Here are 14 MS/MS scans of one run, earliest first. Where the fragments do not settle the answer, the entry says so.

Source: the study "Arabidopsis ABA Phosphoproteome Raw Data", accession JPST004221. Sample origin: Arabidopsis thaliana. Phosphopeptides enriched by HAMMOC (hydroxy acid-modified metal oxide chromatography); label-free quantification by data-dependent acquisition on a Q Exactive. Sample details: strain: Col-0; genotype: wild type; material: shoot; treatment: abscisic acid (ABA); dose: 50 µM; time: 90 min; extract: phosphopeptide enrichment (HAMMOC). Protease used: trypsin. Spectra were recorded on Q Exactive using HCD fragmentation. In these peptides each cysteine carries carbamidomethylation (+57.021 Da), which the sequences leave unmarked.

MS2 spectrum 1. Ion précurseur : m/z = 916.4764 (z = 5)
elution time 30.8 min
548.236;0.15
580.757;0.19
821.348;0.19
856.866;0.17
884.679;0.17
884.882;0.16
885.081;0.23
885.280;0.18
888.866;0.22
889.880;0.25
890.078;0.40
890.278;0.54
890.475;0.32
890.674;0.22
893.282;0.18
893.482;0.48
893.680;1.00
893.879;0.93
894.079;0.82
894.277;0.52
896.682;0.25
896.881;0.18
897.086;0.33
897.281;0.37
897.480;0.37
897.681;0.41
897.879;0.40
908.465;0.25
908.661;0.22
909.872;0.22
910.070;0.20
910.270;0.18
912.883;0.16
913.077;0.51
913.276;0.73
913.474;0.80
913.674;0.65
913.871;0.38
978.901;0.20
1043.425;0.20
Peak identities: no assignments
Proposed peptide: unknown

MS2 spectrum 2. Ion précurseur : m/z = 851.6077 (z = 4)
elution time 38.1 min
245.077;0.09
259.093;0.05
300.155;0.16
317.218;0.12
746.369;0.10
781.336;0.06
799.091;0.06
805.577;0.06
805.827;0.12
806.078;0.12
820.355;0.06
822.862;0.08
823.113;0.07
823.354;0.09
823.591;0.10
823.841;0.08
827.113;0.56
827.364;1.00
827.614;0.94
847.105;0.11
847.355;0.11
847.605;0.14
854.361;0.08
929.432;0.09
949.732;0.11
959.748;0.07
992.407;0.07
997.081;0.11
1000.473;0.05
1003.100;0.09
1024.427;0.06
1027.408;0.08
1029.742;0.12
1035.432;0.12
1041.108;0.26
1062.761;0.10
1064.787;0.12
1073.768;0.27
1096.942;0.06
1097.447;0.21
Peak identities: no assignments
Proposed peptide: no confident match

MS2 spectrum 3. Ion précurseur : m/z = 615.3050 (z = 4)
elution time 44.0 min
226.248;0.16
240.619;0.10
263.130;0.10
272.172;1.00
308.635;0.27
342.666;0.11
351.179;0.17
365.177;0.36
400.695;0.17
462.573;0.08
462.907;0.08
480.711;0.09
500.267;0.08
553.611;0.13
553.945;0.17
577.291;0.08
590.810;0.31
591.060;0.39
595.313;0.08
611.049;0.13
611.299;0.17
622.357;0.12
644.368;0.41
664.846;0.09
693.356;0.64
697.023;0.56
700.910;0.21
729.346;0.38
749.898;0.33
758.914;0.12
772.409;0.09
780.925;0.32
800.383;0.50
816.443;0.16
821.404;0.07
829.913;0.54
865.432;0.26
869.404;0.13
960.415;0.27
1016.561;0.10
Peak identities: no assignments
Proposed peptide: unknown

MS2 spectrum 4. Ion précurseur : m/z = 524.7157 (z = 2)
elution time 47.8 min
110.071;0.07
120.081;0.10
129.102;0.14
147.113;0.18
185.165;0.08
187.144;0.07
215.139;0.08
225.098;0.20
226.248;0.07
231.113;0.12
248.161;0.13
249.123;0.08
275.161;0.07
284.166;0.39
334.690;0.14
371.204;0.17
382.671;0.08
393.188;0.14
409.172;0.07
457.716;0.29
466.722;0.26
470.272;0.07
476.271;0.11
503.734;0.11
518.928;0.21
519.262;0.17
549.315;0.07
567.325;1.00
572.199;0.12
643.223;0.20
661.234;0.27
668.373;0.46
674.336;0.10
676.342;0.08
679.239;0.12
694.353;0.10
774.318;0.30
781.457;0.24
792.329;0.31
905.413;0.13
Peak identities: 120.081 Imm-F; 129.102 y1-H2O; 147.113 y1; 248.161 y2; 249.123 a2; 476.271 y4; 674.336 y6-H3PO4
Proposed peptide: EFS[+79.9663]EDLTK
Confidence: 0.90
Chemical formula: C42H66N9O20P; Matched intensity: 12%; Bonds covered: 3 of 7

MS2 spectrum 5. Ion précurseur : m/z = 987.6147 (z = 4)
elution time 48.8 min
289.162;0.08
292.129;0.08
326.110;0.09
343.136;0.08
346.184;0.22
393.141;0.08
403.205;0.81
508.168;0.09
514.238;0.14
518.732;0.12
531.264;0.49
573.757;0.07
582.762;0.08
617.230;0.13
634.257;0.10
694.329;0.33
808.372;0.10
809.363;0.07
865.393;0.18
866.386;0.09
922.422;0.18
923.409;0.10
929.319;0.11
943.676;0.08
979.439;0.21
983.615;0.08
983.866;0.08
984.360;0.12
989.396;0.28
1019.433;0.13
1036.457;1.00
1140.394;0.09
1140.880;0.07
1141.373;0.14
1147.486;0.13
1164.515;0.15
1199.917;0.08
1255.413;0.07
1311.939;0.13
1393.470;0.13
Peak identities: no assignments
Proposed peptide: not identified

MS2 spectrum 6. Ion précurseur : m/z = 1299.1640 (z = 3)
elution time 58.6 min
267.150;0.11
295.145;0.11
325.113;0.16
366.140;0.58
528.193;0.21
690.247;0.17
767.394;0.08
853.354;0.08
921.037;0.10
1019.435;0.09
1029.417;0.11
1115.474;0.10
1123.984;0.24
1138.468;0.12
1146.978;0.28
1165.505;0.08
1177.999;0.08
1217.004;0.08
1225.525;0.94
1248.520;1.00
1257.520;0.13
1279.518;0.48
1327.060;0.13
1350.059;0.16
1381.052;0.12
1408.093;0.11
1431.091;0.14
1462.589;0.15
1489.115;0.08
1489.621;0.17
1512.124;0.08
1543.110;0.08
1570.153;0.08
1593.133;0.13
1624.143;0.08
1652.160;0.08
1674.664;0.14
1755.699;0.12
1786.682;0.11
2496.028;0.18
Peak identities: no assignments
Proposed peptide: no peptide assigned

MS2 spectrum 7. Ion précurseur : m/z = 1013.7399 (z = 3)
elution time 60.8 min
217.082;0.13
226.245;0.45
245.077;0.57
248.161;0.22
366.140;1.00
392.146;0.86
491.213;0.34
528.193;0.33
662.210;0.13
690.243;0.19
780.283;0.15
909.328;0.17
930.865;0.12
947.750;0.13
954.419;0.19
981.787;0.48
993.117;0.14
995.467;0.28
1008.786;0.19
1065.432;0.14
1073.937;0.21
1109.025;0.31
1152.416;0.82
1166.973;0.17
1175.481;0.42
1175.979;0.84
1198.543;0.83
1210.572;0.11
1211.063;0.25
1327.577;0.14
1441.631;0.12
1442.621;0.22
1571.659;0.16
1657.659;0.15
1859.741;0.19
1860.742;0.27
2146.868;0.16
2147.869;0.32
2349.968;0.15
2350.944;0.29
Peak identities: no assignments
Proposed peptide: no confident match

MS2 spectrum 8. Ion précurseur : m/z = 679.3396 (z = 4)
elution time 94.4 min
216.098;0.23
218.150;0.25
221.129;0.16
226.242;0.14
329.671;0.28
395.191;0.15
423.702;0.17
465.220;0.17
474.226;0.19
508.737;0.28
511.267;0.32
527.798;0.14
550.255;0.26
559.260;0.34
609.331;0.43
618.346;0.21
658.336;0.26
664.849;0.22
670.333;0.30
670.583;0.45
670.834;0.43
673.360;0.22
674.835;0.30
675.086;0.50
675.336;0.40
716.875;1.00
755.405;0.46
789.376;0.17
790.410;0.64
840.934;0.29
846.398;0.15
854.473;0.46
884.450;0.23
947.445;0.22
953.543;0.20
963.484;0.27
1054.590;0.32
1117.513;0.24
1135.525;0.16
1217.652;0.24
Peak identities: 216.098 internal SQ; 218.150 y2; 329.671 b5 2+; 395.191 b6 2+; 423.702 b7 2+; 465.220 b8-H2O 2+; 474.226 b8 2+; 508.737 b9-H2O 2+; 511.267 b4; 527.798 y10 2+; 559.260 b10-H2O 2+; 609.331 y11 2+; 618.346 y6; 658.336 b5; 664.849 y12-NH3 2+; 673.360 y12 2+; 674.835 precursor-H2O 4+; 675.086 precursor-NH3 4+; 675.336 precursor-NH3 4+ M+1; 716.875 y13 2+; 755.405 y7; 789.376 b6; 790.410 y14 2+; 840.934 y15 2+; 846.398 b7; 854.473 y8; 884.450 y16 2+; 947.445 b8; 953.543 y9; 963.484 y18 2+; 1054.590 y10; 1117.513 b10-H2O; 1135.525 b10; 1217.652 y11
Proposed peptide: PIYHFMGTSTFSQYTVVHDVSVAK
Confidence: 0.90
Chemical formula: C125H184N30O36S; Matched intensity: 85%; Bonds covered: 16 of 23

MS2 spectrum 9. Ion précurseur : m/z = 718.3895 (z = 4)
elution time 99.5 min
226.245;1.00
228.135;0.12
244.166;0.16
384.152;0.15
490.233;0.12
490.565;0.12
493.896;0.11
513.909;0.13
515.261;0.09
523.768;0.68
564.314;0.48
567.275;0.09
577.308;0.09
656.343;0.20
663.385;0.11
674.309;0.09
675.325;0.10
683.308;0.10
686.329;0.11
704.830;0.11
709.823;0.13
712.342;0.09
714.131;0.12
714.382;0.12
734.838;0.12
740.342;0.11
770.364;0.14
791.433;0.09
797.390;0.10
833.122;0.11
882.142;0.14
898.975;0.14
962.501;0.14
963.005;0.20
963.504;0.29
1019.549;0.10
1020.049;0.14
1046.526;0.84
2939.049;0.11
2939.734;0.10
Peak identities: 228.135 b2; 244.166 y2; 490.233 b8-NH3 2+; 567.275 b9 2+; 656.343 b17 3+; 663.385 y18 3+; 714.131 precursor-NH3 4+; 714.382 b12-NH3 2+; 791.433 y7
Proposed peptide: VQFHQDQIHVLVVHASQLAIYEAPK
Confidence: 0.65

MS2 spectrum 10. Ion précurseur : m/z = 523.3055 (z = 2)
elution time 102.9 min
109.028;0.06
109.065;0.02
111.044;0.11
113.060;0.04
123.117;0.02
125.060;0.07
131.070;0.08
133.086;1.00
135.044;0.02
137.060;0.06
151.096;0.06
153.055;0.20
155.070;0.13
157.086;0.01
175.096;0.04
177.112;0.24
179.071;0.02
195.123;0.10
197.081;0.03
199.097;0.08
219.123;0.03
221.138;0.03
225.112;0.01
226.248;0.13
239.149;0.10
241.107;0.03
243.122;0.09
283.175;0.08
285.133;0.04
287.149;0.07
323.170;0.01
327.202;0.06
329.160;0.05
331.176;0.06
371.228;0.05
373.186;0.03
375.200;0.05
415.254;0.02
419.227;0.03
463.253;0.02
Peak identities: no assignments
Proposed peptide: no reliable match

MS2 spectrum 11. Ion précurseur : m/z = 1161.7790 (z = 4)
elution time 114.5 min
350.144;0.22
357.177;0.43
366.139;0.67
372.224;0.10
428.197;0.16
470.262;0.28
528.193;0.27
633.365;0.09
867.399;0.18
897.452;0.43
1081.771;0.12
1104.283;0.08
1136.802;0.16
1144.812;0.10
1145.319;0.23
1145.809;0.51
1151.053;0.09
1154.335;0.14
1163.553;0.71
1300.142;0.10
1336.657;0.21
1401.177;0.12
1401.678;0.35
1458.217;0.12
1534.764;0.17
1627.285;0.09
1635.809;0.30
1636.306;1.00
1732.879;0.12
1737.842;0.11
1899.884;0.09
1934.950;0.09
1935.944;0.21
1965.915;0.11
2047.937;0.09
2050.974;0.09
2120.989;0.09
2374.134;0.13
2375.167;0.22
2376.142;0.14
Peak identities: no assignments
Proposed peptide: not identified

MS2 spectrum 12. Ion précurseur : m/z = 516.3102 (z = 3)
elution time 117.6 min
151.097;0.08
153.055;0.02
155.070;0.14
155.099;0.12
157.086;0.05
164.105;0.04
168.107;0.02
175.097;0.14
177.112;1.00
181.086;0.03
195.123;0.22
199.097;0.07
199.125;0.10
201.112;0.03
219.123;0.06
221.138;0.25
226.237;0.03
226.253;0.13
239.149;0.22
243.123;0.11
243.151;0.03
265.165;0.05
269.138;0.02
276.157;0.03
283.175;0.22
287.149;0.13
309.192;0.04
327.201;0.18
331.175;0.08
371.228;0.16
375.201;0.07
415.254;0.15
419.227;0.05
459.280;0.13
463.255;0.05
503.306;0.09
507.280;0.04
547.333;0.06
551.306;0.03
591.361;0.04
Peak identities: no assignments
Proposed peptide: not identified

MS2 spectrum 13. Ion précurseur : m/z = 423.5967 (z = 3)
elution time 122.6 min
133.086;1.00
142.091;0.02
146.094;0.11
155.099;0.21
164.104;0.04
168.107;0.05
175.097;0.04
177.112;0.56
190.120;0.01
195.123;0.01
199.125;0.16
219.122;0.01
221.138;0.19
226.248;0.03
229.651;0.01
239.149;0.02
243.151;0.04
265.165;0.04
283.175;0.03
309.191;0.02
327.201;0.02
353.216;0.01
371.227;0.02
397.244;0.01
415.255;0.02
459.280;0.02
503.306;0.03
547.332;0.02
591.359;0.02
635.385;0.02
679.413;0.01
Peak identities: no assignments
Proposed peptide: unassigned

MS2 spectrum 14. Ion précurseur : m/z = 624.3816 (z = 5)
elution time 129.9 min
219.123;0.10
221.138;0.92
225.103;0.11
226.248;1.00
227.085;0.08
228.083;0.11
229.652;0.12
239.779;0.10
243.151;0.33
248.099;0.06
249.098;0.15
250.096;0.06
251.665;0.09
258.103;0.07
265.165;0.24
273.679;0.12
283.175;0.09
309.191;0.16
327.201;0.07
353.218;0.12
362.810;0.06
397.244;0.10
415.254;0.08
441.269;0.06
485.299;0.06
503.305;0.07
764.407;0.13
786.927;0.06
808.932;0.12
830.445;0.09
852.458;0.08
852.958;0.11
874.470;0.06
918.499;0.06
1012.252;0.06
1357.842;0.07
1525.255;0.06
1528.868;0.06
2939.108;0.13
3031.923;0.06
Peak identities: no assignments
Proposed peptide: unknown